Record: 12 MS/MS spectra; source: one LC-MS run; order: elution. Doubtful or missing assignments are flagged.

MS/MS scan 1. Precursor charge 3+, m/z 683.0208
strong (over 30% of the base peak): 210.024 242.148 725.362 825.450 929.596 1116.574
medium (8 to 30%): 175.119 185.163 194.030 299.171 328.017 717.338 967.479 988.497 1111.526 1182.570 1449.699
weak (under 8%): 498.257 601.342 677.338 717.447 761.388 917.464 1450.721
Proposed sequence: IQGVGAAPGIASGPAHVC(cam)VER at M+1 (prob. 0.90)
What each peak is: 175.119 is y1, 967.479 is y8, 1111.526 is y10, 1182.570 is y11, 1449.699 is y14, 725.362 is y14++, 242.148 is b2, 299.171 is b3

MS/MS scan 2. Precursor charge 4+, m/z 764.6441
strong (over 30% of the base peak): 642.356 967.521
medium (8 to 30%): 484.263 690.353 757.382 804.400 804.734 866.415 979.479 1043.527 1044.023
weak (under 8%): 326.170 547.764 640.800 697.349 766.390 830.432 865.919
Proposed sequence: LDSDRELQHWLHAELNKPLDPAEVAR at M+3 (prob. 0.90)
What each peak is: 642.356 is y6, 757.382 is y7, 967.521 is y9, 484.263 is y9++, 830.432 is y15++, 547.764 is b9++, 640.800 is b10++, 697.349 is b11++, 865.919 is b14++, 979.479 is b16++, 1043.527 is b17++, 804.400 is b20+++, 326.170 is internal-PLD, 804.734 is b20+++ isotope, 866.415 is b14++ isotope, 1044.023 is b17++ isotope

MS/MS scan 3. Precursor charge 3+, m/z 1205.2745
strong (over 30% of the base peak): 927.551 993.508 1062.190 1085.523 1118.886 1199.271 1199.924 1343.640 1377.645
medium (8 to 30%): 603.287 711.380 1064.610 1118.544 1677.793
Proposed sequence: RFQVYGELPVEGGSVMLVDDYGHHPTEVAAVIK at M+1 (prob. 0.60)
What each peak is: 927.551 is y9, 1064.610 is y10, 711.380 is y13++, 993.508 is b8, 1343.640 is b24++, 1199.271 is p-NH3+++

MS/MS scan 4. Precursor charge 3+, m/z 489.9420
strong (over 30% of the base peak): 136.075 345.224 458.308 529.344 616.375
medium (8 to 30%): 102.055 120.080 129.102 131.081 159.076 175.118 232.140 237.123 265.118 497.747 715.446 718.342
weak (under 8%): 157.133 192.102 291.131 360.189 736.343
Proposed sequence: LFSYQADLALLGR at M+1 (prob. 0.80) or AEVEAVPIEALLGR at M+1 (prob. 0.10)
The evidence is split between these peptides.
What each peak is, taking the likeliest candidate: 175.118 is y1, 232.140 is y2, 345.224 is y3, 458.308 is y4, 529.344 is y5, 120.080 is Imm-F, 136.075 is Imm-Y

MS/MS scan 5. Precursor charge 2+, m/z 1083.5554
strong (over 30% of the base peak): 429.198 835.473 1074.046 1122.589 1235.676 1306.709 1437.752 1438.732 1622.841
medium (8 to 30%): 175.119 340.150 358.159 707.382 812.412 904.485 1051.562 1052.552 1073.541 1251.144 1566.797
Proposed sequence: EIDALGGAMALATDKSGIQFR at M+2 (prob. 0.99)
What each peak is: 175.119 is y1, 707.382 is y6, 835.473 is y7, 1051.562 is y9, 1122.589 is y10, 1235.676 is y11, 1306.709 is y12, 1437.752 is y13, 1622.841 is y16, 358.159 is b3, 429.198 is b4, 340.150 is b3-H2O, 1073.541 is p-H2O++, 1074.046 is p-NH3++

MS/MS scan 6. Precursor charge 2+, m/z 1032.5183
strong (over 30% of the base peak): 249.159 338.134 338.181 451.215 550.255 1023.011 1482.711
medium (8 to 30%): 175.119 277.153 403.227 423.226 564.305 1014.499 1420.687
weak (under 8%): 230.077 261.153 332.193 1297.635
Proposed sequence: QPELLGQWAQAQYFAANK at M+1 (prob. 0.90)
What each peak is: 261.153 is y2, 332.193 is y3, 403.227 is y4, 1297.635 is y11, 1482.711 is y13, 338.134 is b3-NH3, 451.215 is b4-NH3, 564.305 is b5-NH3, 1023.011 is p-H2O++

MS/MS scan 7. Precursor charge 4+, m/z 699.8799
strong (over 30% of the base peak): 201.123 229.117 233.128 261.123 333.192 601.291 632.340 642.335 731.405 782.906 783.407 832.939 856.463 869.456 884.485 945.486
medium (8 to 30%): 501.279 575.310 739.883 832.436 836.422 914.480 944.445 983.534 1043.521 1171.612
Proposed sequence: LDPYRPLDSDVKPIQIDVVALDWK at M+1 (prob. 0.50) or LDPYRPLDSEVKPVQIDVVALDWK at M+1 (prob. 0.40)
The evidence is split between these peptides.
What each peak is, taking the likeliest candidate: 333.192 is y2, 632.340 is y5, 731.405 is y6, 945.486 is y8, 856.463 is y22+++, 229.117 is b2, 869.456 is b15++, 739.883 is b13-H2O++, 201.123 is a2, 233.128 is internal-PY-CO, 261.123 is internal-PY

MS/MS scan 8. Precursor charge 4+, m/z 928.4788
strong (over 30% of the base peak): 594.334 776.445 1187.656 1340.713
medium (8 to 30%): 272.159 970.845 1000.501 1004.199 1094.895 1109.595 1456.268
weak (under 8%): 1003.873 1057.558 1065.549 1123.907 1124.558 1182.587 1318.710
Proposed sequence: GVANSSGQVGQALADHPVYLAWGLMPEGKPLFPFR at M+1 (prob. 0.55)
What each peak is: 776.445 is y6, 1187.656 is y10, 594.334 is y10++, 1318.710 is y11, 1109.595 is y19++, 970.845 is y26+++, 1003.873 is y27+++, 1065.549 is y29+++, 1004.199 is y27+++ isotope

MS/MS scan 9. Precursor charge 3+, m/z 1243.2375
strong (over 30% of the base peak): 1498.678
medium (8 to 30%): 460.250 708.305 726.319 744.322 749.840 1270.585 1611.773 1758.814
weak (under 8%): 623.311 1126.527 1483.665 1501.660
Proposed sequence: STPNSWAPMSYDPAM(ox)NTVFLPMGSSSTDIYGVER at M+3 (prob. 0.25) or STPNSWAPM(ox)SYDPAMNTVFLPMGSSSTDIYGVER at M+3 (prob. 0.20) or STPNSWAPMSYDPSMNTVFLPMGSSSTDIYGVER at M+3 (prob. 0.10)
What each peak is, taking the likeliest candidate: 460.250 is y4, 623.311 is y5, 1126.527 is y10, 1270.585 is y12, 1498.678 is y14, 749.840 is y14++, 1611.773 is y15, 1758.814 is y16, 744.322 is b7, 726.319 is b7-H2O

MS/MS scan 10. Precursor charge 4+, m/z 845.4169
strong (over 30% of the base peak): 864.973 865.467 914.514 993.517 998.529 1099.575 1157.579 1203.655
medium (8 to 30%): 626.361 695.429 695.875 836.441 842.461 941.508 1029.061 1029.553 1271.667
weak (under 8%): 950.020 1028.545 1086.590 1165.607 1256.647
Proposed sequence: AFVDWSGN(deam)C(cam)GNLSAAVGSFAISSGLVDPARVPR (prob. 0.25) or AFVDWSGNC(cam)GN(deam)LSAAVGSFAISSGLVDPARVPR (prob. 0.25) or AFVDWSGNC(cam)GNLSAAVGSFAISSGLVDPARVPR at M+1 (prob. 0.05)
Either deamidation, or the instrument picked a heavier isotope.
What each peak is, taking the likeliest candidate: 695.429 is y6, 864.973 is y17++, 914.514 is y18++, 950.020 is y19++, 1029.061 is y21++, 941.508 is y19-NH3++, 865.467 is y17++ isotope

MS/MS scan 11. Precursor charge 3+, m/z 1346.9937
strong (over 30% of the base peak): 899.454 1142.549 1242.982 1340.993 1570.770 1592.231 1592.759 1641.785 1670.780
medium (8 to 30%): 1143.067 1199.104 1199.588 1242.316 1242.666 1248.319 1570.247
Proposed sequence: ETLEILGVHC(cam)FGYQASEIVHIGQAIMN(deam)QPGEQNNLK (prob. 0.30) or ETLEILGVHC(cam)FGYQASEIVHIGQAIMNQ(deam)PGEQNNLK (prob. 0.25)
These differ only in where the modification sits.
What each peak is, taking the likeliest candidate: 899.454 is y8, 1142.549 is y10, 1592.759 is y28++, 1199.104 is b21++, 1570.770 is b28++, 1340.993 is p-H2O+++

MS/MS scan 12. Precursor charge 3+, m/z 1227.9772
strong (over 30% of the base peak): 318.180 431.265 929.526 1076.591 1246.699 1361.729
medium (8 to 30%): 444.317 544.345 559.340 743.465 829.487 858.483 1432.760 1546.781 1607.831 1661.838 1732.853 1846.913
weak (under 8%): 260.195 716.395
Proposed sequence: GFLLLGDLGTQTYLDIINADNADGLFADAIDALLK at M+2 (prob. 0.99)
What each peak is: 260.195 is y2, 444.317 is y4, 559.340 is y5, 743.465 is y7, 858.483 is y8, 929.526 is y9, 1076.591 is y10, 1246.699 is y12, 1361.729 is y13, 1432.760 is y14, 1546.781 is y15, 1661.838 is y16, 1732.853 is y17, 1846.913 is y18, 318.180 is b3, 431.265 is b4, 544.345 is b5, 716.395 is b7, 829.487 is b8, 1607.831 is b15

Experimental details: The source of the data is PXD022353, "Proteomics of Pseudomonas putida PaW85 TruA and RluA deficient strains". The analysed material came from Pseudomonas putida KT2440. The sample: strain: PaW85 (KT2440 isogenic); material: whole cells; genotype: rluA deletion; medium: M9 glucose + casamino acids; time: mid-log phase. Enzyme used for proteolysis: trypsin. Recorded on LTQ Orbitrap XL.